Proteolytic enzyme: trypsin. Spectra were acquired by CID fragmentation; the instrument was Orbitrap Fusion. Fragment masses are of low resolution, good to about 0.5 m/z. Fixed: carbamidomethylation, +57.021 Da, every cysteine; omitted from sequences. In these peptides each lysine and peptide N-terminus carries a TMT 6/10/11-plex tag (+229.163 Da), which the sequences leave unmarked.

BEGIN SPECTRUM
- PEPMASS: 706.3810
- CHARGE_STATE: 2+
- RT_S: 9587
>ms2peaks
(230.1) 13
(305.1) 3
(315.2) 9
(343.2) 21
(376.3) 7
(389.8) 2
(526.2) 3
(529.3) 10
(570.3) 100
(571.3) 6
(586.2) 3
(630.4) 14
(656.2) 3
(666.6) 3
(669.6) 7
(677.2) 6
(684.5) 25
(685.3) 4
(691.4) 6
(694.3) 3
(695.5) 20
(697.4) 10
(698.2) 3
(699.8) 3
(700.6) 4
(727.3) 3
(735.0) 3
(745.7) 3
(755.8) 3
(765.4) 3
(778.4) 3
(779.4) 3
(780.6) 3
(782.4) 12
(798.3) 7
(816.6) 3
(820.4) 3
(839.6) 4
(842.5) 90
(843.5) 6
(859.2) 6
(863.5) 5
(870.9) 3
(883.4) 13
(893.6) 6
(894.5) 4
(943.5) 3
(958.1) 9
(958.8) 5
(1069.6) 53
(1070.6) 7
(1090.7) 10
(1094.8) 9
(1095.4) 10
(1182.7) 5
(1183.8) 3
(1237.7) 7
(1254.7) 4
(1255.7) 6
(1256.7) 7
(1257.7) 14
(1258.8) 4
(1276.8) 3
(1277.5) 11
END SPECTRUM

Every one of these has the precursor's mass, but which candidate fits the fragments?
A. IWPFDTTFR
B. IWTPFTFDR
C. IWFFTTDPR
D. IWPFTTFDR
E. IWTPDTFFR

IWTPDTFFR (E).

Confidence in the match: very high
Matched peaks: a1 (315.2); b1 or y5^2 (343.2); b2 (529.3); y4 (570.3); y4 isotope (571.3); b3 (630.4); precursor-H2O^2 (697.4); b4 (727.3); y6-NH3 (765.4); y6 (782.4); b5 (842.5); b5 isotope (843.5); y7 (883.4); b6 (943.5); y8 (1069.6); y8 isotope (1070.6); b7 (1090.7); b8 (1237.7)